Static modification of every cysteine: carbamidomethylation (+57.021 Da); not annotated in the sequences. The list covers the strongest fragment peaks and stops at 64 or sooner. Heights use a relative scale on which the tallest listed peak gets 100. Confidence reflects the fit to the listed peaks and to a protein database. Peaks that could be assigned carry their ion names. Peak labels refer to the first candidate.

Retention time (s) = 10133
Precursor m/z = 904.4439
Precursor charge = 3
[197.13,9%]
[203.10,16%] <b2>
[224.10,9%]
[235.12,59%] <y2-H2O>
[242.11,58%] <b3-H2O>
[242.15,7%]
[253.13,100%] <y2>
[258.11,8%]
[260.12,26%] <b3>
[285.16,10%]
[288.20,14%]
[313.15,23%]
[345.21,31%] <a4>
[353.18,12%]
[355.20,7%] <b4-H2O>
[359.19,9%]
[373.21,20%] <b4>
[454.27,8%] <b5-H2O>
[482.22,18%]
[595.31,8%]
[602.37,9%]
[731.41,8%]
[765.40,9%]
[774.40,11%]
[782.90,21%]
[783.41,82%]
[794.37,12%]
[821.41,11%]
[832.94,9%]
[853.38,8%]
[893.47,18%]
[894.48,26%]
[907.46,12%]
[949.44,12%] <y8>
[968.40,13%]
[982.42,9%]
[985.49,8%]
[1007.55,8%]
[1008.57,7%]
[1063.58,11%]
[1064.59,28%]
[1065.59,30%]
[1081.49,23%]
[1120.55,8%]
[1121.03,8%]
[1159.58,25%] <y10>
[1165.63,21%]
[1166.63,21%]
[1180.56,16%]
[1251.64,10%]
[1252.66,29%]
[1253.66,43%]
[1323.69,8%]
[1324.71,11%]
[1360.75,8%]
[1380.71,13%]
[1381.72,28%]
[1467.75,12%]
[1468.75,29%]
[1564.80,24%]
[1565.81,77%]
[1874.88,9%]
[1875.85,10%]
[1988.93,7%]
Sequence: TTGIVLDSGDGVSHNVPIYEGYALPH (90%)
Mods: none; Elemental formula: C121H183N31O40; Precursor error: -5.2 ppm; Taxon: Danio rerio; Observed mass: 2710.310 Da; Cleavage: one end was not made by the enzyme; Residues the ladder does not order: V5-V16, P17-I18, Y19-L24, P25-H26

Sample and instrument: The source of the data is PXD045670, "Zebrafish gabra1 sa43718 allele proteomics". The sample analysed here came from Danio rerio. Conditions of this sample: material: whole brain homogenate. The proteins underwent trypsin digestion. Instrument | Q Exactive.